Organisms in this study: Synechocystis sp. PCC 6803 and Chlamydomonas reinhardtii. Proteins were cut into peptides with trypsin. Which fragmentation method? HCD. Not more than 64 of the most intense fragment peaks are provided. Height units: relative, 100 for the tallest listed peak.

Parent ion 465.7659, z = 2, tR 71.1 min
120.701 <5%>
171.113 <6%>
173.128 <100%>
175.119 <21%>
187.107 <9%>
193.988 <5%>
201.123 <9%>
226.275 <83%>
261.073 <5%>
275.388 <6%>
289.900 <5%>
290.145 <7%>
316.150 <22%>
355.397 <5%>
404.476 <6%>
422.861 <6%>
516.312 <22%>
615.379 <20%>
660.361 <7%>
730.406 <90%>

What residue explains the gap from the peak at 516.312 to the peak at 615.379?
A gap of 99.067 fits valine (V), residue mass 99.068.

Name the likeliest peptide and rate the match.
* SLDVLLDR - 99%

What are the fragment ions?
173.128: a2+
175.119: y1+
201.123: b2+
290.145: y2+
316.150: b3+
516.312: y4+
615.379: y5+
730.406: y6+